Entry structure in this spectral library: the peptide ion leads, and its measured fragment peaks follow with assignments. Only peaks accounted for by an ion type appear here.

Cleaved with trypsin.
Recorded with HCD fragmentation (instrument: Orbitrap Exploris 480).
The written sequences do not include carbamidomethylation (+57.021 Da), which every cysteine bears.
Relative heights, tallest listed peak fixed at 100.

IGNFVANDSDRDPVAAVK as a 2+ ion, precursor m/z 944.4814
	(1304.584,100) = b12
	(1357.669,82) = y13
	(584.377,68) = y6
	(147.113,53) = y1
	(285.156,49) = b3
	(246.181,42) = y2
	(1642.781,41) = b16
	(388.255,38) = y4
	(317.218,38) = y3
	(1286.622,35) = y12
	(404.229,33) = a4
	(1456.738,31) = y14
	(432.223,29) = b4
	(1571.743,29) = b15
	(129.102,26) = y1-H2O
	(1500.700,25) = b14
	(786.377,24) = b15^2
	(130.086,23) = y1-NH3
	(1057.562,23) = y10
	(855.503,22) = y8
	(1741.851,20) = b17
	(319.141,19) = internal GNF
	(750.856,19) = b14^2
	(339.203,19) = internal PVAA
	(652.795,18) = b12^2
	(418.208,17) = internal GNFV
	(1472.705,16) = a14
	(935.968,16) = precursor-NH3^2
	(821.896,16) = b16^2
	(701.323,15) = b13^2
	(531.293,14) = b5
	(887.940,13) = y17^2
	(1172.588,13) = y11
	(503.301,12) = a5
	(802.405,12) = y15^2
	(1543.748,11) = a15
	(171.113,11) = b2
	(1340.641,10) = y13-NH3
	(859.425,10) = y16^2
	(514.265,9) = b5-NH3
	(935.472,8) = precursor-H2O^2
	(438.270,8) = internal PVAAV
	(777.868,8) = b15-NH3^2
	(262.119,8) = internal NF
	(268.165,8) = internal PVA
Confidence: 99%

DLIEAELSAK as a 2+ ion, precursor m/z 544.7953
	(201.124,100) = a2
	(747.389,59) = y7
	(129.102,39) = y1-H2O
	(618.347,36) = y6
	(147.113,35) = y1
	(229.121,29) = b2
	(305.182,17) = y3
	(729.377,15) = y7-H2O
	(130.087,14) = y1-NH3
	(547.313,11) = y5
	(418.269,11) = y4
	(200.140,8) = y2-H2O
Confidence: 99%